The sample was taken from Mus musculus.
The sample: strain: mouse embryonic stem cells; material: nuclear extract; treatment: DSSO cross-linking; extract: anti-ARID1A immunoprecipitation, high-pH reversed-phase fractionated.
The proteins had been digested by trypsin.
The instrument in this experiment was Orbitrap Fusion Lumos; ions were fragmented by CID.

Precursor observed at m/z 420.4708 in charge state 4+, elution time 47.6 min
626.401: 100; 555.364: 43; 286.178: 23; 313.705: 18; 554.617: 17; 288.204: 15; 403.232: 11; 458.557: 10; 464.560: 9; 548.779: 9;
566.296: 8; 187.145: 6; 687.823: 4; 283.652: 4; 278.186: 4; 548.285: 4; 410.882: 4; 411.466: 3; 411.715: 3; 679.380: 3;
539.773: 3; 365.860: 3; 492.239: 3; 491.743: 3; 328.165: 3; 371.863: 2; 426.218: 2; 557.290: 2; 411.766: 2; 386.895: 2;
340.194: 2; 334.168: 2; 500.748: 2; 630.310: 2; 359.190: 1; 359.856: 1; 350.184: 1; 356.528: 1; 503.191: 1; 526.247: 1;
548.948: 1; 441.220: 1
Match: QGYGDKHITLYDIR
Certainty: high
Chemical formula: C75H115N21O23
Monoisotopic mass: 1677.8475 Da
Mass error: +3.9 ppm
Share of listed intensity explained: 27%
Cleavages seen: 5 of 13
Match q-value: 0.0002
Neutral mass: 1677.854 Da
Fragment assignments: 283.652 y4^2, 288.204 y2, 334.168 b9^3, 340.194 y5^2, 371.863 b10^3, 386.895 y9^3, 403.232 y3, 426.218 b11^3, 441.220 b8-18^2, 464.560 b12^3, 491.743 b9-18^2, 492.239 b9-17^2, 500.748 b9^2, 503.191 b5-18, 548.285 y4-18, 548.779 b10-17^2, 557.290 b10^2, 566.296 y4, 630.310 b11-17^2, 679.380 y5, 687.823 b12-17^2